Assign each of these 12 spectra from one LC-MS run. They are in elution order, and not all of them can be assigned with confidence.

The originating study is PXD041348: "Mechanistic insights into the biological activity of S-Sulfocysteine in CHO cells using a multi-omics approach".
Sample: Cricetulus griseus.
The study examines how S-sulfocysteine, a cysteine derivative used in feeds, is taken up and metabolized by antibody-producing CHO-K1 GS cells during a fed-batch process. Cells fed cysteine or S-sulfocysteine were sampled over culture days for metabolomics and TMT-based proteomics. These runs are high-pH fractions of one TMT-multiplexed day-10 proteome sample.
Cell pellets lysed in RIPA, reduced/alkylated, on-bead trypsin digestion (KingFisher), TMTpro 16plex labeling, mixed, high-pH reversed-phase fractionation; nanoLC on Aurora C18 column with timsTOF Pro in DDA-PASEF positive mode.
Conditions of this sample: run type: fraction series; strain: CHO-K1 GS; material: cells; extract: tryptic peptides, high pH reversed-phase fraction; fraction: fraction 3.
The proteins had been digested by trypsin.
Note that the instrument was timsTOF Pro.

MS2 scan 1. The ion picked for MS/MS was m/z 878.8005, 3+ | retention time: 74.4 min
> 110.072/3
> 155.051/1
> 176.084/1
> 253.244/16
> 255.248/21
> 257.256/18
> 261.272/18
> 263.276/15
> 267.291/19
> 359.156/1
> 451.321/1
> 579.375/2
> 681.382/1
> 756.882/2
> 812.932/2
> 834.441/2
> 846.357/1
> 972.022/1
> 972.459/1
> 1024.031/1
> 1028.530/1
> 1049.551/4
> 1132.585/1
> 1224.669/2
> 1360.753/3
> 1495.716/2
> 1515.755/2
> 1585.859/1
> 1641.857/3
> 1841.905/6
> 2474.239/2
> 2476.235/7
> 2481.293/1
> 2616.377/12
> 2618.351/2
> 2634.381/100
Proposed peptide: (tmtpro)-GVMGGQSAGPQHTEAETIQK(tmtpro)
Estimated confidence: 90%
Other contenders: nothing close
Mods: a TMTpro tag on the N-terminus and a TMTpro tag on K20
Bond coverage: 7 of 19
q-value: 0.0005
Interpreted peaks:
mz,ion
110.072,H immonium
451.321,y1
579.375,y2
756.882,b13++
812.932,y12-H2O++
834.441,b6
1049.551,b9
1360.753,y9
1495.716,b13-NH3
1585.859,y11
1841.905,b16
2634.381,parent

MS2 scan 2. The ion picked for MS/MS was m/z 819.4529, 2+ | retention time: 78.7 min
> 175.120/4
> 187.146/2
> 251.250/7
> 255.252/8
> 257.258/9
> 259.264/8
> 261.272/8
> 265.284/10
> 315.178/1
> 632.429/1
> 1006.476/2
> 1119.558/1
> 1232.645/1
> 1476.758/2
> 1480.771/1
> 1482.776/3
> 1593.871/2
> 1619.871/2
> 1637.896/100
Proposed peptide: (tmtpro)-TLIQNC(cam)GASTIR
Estimated confidence: 90%
Other contenders: nothing close
Mods: a TMTpro tag on the N-terminus and carbamidomethylation on C6
Bond coverage: 4 of 11
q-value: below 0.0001
Interpreted peaks:
mz,ion
175.120,y1
632.429,b3
1006.476,y9
1119.558,y10
1232.645,y11
1637.896,parent

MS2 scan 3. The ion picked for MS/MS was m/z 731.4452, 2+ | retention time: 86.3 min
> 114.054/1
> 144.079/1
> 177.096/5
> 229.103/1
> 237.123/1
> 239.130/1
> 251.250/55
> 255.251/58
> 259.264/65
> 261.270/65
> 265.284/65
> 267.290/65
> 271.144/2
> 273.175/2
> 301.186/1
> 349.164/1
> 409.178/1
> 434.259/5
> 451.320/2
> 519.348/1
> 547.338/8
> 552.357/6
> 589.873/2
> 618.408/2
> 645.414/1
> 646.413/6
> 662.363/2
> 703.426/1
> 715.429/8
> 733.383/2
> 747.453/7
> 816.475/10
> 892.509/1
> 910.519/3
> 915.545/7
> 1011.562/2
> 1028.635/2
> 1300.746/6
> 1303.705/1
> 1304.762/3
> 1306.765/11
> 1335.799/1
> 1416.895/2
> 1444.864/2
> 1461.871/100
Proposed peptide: (tmtpro)-EIVTYTK(tmtpro)
Estimated confidence: 90%
Other contenders: nothing close
Mods: a TMTpro tag on the N-terminus and a TMTpro tag on K7
Bond coverage: 6 of 6
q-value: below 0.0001
Interpreted peaks:
mz,ion
434.259,b1
451.320,y1
519.348,a2
547.338,b2
552.357,y2
618.408,a3
646.413,b3
715.429,y3
747.453,b4
816.475,y4
892.509,b5-H2O
910.519,b5
915.545,y5
1011.562,b6
1028.635,y6
1461.871,parent

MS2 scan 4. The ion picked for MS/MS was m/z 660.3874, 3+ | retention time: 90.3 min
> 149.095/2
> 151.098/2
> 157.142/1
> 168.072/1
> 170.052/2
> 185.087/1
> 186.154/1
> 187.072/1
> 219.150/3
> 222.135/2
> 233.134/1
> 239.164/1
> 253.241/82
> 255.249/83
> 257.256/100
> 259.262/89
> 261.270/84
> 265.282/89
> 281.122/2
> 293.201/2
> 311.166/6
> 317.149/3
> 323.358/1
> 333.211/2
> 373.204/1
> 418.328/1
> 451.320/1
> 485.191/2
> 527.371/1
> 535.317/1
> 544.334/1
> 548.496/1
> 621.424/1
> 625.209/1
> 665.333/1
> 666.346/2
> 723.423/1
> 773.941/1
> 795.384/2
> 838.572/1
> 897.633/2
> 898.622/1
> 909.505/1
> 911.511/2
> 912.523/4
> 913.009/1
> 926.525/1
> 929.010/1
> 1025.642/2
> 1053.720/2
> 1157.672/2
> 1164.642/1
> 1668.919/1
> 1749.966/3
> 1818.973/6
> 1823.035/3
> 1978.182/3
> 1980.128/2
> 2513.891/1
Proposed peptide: (tmtpro)-TEMEMGLK(tmtpro)K(tmtpro)
Estimated confidence: 90%
Other contenders: nothing close
Mods: a TMTpro tag on the N-terminus, a TMTpro tag on K8 and a TMTpro tag on K9
Bond coverage: 4 of 8
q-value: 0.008
Interpreted peaks:
mz,ion
451.320,y1
527.371,y4++
666.346,b3
795.384,b4
1053.720,y4

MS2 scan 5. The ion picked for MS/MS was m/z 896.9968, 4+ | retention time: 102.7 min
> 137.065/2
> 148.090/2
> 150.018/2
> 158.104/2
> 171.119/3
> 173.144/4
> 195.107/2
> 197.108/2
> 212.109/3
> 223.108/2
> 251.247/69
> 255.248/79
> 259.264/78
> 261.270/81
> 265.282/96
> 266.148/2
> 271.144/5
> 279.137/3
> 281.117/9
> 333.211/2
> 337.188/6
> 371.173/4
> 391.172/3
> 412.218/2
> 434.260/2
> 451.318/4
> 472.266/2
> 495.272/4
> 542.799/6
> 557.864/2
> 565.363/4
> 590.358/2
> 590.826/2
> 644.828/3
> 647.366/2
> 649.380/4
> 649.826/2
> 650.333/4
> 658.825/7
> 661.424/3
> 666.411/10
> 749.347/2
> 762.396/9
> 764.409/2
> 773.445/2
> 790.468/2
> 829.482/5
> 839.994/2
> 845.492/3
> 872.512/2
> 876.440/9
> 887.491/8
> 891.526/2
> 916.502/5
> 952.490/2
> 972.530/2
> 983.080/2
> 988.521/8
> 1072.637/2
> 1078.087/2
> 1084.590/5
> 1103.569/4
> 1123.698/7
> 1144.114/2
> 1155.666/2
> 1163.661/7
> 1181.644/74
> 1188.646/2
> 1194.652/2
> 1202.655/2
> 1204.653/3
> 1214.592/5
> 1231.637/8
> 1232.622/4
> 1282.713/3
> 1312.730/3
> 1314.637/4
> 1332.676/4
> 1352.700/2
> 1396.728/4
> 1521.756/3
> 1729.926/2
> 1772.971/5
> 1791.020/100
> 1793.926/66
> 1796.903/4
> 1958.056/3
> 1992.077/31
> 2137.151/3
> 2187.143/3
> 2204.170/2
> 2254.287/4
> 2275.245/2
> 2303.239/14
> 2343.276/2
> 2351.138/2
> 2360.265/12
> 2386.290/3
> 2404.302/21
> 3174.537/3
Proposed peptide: (tmtpro)-EVNDNLNQTVEK(tmtpro)PNVTPPASYTNK(tmtpro)
Estimated confidence: 90%
Other contenders: nothing close
Mods: a TMTpro tag on the N-terminus, a TMTpro tag on K12 and a TMTpro tag on K24
Bond coverage: 16 of 23
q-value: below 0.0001
Interpreted peaks:
mz,ion
266.148,int. PPA
412.218,int. PNVT
434.260,b1
451.318,y1
542.799,y7++
565.363,y2
647.366,b3
649.380,y3-NH3
661.424,int. VEK(tmtpro)
666.411,y3
762.396,b4
773.445,int. EK(tmtpro)PN
829.482,y4
876.440,b5
916.502,y5
988.521,b12-NH3++
1084.590,y7
1103.569,b7
1163.661,y8-H2O
1181.644,y8
1202.655,b16++
1214.592,b8-NH3
1231.637,b8
1282.713,y9
1314.637,b9-H2O
1332.676,b9
2137.151,y14-NH3
2187.143,b14-NH3
2204.170,b14
2275.245,a15
2303.239,b15
2386.290,b16-H2O
2404.302,b16

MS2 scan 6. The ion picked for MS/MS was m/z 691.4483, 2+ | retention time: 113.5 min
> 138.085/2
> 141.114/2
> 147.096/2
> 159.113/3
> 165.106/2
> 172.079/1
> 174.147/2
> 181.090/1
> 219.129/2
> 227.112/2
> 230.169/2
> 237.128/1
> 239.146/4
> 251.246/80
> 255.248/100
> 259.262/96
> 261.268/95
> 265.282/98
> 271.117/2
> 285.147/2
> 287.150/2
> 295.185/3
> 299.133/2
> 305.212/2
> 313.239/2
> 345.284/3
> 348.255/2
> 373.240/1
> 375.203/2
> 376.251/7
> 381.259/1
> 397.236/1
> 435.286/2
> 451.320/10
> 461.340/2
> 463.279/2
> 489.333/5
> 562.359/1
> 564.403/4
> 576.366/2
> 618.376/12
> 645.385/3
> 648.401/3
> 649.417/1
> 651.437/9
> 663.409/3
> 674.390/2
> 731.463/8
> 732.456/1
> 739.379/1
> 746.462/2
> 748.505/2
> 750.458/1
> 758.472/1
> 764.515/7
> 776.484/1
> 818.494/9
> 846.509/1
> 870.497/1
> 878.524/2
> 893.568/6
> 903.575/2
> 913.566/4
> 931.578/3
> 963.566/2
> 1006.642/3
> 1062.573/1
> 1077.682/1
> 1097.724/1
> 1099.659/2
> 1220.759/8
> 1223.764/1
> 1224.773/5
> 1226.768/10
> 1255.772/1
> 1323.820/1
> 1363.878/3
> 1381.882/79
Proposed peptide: (tmtpro)-AIELSLK(tmtpro)
Estimated confidence: 85%
Other contenders: nothing close
Mods: a TMTpro tag on the N-terminus and a TMTpro tag on K7
Bond coverage: 6 of 6
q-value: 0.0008
Interpreted peaks:
mz,ion
305.212,tag ion
348.255,a1
376.251,b1
451.320,y1
461.340,a2
489.333,b2
564.403,y2
618.376,b3
651.437,y3
731.463,b4
764.515,y4
818.494,b5
893.568,y5
913.566,b6-H2O
931.578,b6
1006.642,y6
1381.882,parent

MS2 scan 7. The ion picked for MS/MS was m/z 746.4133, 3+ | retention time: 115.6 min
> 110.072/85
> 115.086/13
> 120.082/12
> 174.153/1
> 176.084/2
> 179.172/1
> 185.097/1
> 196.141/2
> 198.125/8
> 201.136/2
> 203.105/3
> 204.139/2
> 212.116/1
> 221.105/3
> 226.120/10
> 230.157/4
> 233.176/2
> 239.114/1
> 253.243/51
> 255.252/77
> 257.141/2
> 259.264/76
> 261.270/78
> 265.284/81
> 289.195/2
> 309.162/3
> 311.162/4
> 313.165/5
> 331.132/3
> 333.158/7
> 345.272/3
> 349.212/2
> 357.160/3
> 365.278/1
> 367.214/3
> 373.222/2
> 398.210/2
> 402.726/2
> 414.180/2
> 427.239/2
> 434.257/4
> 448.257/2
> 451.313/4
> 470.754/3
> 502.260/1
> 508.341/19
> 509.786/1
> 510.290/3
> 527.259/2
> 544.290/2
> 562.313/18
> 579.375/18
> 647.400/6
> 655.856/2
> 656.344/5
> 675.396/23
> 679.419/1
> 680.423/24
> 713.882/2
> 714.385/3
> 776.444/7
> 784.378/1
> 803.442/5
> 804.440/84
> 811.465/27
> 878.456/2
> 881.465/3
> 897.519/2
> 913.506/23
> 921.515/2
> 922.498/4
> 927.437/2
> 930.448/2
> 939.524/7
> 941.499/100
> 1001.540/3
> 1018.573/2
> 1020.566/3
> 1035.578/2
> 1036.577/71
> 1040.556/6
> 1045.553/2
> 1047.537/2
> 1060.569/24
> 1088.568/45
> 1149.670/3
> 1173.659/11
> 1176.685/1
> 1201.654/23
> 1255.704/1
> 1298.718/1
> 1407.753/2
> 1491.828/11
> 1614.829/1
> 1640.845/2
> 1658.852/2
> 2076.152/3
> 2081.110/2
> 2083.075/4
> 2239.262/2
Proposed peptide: (tmtpro)-EQIEHFIPQMTAGK(tmtpro)
Estimated confidence: 99%
Other contenders: nothing close
Mods: a TMTpro tag on the N-terminus and a TMTpro tag on K14
Bond coverage: 13 of 13
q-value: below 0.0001
Interpreted peaks:
mz,ion
110.072,H immonium
120.082,F immonium
198.125,int. PQ-CO
226.120,int. PQ
357.160,int. PQM
434.257,b1
451.313,y1
508.341,y2
509.786,y7-H2O++
527.259,int. IEHF
562.313,b2
579.375,y3
647.400,a3
675.396,b3
680.423,y4
713.882,b9++
776.444,a4
804.440,b4
811.465,y5
913.506,a5
921.515,y6-H2O
922.498,y6-NH3
939.524,y6
941.499,b5
1018.573,y7-H2O
1036.577,y7
1060.569,a6
1088.568,b6
1149.670,y8
1173.659,a7
1201.654,b7
1298.718,b8
1640.845,b11-H2O
1658.852,b11

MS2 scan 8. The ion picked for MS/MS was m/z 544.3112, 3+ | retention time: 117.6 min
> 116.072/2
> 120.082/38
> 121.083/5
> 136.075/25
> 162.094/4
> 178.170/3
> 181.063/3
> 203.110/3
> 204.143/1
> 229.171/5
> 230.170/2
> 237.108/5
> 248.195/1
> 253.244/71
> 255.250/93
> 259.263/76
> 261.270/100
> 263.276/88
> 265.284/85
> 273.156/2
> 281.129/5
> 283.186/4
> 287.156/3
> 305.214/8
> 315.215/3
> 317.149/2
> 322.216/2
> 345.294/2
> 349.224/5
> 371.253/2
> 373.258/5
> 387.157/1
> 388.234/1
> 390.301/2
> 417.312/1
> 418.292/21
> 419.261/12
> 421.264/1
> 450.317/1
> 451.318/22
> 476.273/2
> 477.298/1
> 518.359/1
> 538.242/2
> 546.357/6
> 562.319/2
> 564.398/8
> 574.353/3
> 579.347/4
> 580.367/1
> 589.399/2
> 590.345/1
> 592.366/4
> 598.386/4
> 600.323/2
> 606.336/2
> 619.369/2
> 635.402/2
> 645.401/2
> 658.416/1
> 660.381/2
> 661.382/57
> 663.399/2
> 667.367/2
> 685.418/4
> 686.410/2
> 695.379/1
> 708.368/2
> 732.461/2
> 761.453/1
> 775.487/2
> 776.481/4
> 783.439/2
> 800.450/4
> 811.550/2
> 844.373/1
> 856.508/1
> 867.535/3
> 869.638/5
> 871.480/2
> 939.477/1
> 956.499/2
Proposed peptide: (tmtpro)-LQDVADSFK(tmtpro)
Estimated confidence: 99%
Other contenders: nothing close
Mods: a TMTpro tag on the N-terminus and a TMTpro tag on K9
Bond coverage: 7 of 8
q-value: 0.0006
Interpreted peaks:
mz,ion
120.082,F immonium
305.214,tag ion
390.301,a1
451.318,y1
518.359,a2
546.357,b2
598.386,y2
661.382,b3
685.418,y3
800.450,y4
871.480,y5

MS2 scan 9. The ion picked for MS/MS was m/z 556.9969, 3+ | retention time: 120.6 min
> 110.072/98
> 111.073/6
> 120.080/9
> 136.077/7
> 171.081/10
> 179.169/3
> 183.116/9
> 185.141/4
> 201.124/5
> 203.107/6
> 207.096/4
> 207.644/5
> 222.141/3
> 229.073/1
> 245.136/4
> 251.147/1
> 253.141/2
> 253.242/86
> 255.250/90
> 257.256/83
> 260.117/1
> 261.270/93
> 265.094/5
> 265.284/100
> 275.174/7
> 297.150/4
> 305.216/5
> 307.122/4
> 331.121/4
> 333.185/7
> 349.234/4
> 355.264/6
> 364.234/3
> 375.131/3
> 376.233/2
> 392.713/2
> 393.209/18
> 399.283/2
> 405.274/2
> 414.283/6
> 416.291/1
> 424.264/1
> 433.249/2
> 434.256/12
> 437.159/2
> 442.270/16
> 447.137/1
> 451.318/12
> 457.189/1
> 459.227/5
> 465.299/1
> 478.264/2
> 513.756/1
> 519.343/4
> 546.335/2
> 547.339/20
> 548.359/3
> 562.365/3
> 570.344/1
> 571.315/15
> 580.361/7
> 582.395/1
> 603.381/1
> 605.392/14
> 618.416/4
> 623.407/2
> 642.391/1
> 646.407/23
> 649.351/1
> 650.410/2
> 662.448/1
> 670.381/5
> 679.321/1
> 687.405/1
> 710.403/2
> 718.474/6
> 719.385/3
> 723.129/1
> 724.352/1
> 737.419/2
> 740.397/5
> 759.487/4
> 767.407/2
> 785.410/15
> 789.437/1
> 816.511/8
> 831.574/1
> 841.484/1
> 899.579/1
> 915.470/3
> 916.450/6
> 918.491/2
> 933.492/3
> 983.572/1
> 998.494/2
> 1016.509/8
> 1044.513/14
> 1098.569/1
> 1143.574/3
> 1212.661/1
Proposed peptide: (tmtpro)-ELVLGLC(cam)EK(tmtpro)
Estimated confidence: 90%
Other contenders: nothing close
Mods: a TMTpro tag on the N-terminus, carbamidomethylation on C7 and a TMTpro tag on K9
Bond coverage: 8 of 8
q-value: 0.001
Interpreted peaks:
mz,ion
305.216,tag ion
434.256,b1
451.318,y1
519.343,a2
547.339,b2
580.361,y2
618.416,a3
646.407,b3
740.397,y3
759.487,b4
816.511,b5
Probably mixed in: (tmtpro)-HEVDMQVLHLLGPK(tmtpro), charge 4, m/z 556.82; its peaks: b2 571.315, y3 605.392, b3 670.381, y4 718.474, b4 785.410, b5 916.450, b6 1044.513, b7 1143.574

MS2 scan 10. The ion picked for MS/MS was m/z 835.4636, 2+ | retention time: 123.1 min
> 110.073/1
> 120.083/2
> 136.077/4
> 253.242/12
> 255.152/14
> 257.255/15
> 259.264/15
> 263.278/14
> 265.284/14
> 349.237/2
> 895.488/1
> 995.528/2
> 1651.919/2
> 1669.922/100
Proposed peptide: (tmtpro)-EQLGYIVFSGPR
Estimated confidence: 60%
Other contenders: nothing close
Interpreted peaks:
mz,ion
120.083,F immonium
136.077,Y immonium
895.488,b5
995.528,y9
1669.922,parent

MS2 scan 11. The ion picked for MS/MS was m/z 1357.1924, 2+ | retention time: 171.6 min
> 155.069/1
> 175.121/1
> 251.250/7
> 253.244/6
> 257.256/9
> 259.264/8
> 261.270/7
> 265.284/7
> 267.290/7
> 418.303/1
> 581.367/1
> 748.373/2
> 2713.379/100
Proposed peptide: (tmtpro)-IYPEEMIQTGISAIDGMNSIAR
Estimated confidence: 60%
Other contenders: nothing close
Interpreted peaks:
mz,ion
175.121,y1
418.303,b1
581.367,b2
748.373,y7
2713.379,parent

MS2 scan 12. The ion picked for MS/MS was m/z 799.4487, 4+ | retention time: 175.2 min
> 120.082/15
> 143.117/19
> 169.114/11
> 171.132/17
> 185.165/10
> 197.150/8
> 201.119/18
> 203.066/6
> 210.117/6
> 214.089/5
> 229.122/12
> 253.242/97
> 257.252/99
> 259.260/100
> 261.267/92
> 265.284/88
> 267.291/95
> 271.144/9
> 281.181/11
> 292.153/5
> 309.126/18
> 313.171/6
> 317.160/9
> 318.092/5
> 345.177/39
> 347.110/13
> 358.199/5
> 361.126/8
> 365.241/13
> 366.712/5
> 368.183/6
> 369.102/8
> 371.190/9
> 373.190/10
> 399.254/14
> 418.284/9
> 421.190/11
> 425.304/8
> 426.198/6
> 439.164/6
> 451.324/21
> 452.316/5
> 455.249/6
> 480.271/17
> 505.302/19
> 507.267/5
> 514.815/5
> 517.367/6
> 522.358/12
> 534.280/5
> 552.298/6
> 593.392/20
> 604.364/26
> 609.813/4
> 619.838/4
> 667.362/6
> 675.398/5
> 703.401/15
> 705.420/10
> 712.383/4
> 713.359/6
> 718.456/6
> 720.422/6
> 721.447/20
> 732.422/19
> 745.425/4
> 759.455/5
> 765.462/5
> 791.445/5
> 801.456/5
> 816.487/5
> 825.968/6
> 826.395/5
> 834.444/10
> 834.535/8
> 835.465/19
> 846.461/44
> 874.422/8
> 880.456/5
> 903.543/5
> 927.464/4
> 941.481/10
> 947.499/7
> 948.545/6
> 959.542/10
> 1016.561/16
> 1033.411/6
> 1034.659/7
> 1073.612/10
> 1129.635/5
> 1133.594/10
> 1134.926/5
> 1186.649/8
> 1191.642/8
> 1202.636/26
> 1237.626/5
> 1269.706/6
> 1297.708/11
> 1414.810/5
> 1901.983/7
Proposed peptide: (tmtpro)-AEVQNLGGELVVSGVDSAMSLIQAAK(tmtpro)
Estimated confidence: 99%
Other contenders: nothing close
Mods: a TMTpro tag on the N-terminus and a TMTpro tag on K26
Bond coverage: 15 of 25
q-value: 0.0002
Interpreted peaks:
mz,ion
451.324,y1
505.302,b2
522.358,y2
593.392,y3
604.364,b3
721.447,y4
732.422,b4
834.535,y5
846.461,b5
959.542,b6
1016.561,b7
1034.659,y7
1073.612,b8
1202.636,b9
1297.708,b10-H2O
1414.810,b11